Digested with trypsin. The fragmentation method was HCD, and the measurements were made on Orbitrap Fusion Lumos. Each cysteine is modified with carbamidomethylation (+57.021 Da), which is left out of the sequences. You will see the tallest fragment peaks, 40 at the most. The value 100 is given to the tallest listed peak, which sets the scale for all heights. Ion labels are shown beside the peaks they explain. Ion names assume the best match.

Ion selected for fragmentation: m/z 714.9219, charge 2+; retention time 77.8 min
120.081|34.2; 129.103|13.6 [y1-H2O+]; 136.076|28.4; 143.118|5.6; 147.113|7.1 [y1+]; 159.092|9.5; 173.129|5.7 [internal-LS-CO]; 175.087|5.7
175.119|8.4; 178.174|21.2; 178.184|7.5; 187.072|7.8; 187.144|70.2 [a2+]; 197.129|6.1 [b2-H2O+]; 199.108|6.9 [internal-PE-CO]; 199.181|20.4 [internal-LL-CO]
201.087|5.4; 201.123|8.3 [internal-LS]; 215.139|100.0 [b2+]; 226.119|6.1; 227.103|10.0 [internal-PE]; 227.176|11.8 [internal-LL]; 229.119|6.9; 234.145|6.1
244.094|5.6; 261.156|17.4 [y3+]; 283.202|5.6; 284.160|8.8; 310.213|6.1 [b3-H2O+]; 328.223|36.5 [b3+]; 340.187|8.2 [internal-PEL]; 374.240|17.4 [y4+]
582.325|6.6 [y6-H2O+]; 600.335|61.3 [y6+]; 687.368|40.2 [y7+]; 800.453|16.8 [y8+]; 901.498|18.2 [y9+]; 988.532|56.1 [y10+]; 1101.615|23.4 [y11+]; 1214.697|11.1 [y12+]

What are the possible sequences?
TLLLSTLSPELGGK, 0.99

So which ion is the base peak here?
m/z 215.139 is b2+: the first 2 residues (TL), charge 1+.

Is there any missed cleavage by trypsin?
No, none.